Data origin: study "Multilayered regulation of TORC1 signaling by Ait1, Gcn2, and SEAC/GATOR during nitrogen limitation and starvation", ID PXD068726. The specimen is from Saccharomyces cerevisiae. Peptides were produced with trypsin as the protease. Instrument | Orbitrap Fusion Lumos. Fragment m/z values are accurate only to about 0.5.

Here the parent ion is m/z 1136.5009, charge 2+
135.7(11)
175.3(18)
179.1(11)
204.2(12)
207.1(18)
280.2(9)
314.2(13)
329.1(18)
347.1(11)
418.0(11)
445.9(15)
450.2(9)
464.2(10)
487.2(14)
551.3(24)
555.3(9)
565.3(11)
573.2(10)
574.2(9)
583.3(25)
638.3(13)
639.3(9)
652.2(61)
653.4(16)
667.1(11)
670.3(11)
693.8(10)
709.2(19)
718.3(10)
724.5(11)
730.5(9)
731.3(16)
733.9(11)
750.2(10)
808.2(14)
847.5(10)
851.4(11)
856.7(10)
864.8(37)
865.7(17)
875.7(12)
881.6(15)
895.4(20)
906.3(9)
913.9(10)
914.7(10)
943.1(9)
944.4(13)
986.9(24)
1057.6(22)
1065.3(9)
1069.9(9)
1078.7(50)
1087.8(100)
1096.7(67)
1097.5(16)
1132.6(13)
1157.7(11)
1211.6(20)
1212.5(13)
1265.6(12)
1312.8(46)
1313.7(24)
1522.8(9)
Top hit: SDSGVHS(ph)PITDNSSVASSTTSR [confident]
Elemental formula: C86H143N28O42P | Calculated monoisotopic mass: 2270.9652 Da | Precursor error: +9.7 ppm | Source protein: Resistance to glucose repression protein 1 (REG1, Q00816) | Observed mass: 2270.987 Da
Ions assigned: 175.3 y1 | 329.1 b4-H2O | 347.1 b4 | 464.2 y4 | 551.3 y5 | 555.3 a6 | 565.3 b6-H2O | 583.3 b6 | 638.3 y6 | 652.2 b7-H3PO4 | 653.4 b7-H3PO4 M+1 | 709.2 y7 | 750.2 b7 | 808.2 y8 | 847.5 b8 | 864.8 y17-H3PO4++ | 895.4 y9 | 913.9 y17++ | 943.1 y19-H3PO4++ | 1078.7 b11-H3PO4 | 1087.8 precursor-H3PO4++ | 1096.7 y11 | 1097.5 y11 M+1 | 1211.6 y12 | 1212.5 y12 M+1 | 1312.8 y13 | 1313.7 y13 M+1 | 1522.8 y15